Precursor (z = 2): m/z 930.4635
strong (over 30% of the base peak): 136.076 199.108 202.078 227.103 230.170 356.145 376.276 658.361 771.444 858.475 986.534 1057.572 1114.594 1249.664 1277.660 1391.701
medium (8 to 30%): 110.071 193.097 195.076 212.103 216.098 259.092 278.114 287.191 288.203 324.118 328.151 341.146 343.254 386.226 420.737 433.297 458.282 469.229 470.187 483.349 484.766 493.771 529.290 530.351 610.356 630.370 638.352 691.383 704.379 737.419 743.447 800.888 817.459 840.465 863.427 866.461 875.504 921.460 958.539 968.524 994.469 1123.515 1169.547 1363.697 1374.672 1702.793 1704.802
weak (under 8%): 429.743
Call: (tmt)-GFGFVEMGDEEGK(tmt) - 90%
Modified residues: a TMT 6/10/11-plex tag on the N-terminus and a TMT 6/10/11-plex tag on K13 | Calculated monoisotopic mass: 1858.9177 Da | Intensity explained: 17% | Bonds covered: 8 of 12 | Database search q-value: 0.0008 | Neutral mass: 1858.912 Da
Explained peaks: 230.170: intact tag | 287.191: b1 | 376.276: y1 | 433.297: y2 | 610.356: a4 | 638.352: b4 | 691.383: y4 | 737.419: b5 | 863.427: y6 | 866.461: b6 | 921.460: parent-H2O++ | 994.469: y7 | 1123.515: y8 | 1169.547: b9

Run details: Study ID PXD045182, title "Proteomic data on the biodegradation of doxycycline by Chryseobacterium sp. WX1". The sample was sourced from Chryseobacterium sp. P567. The sample: strain: WX1; material: cells; time: 24 h; medium: doxycycline degradation medium. The sample was digested using trypsin. Run on Orbitrap Exploris 480, fragmented with HCD.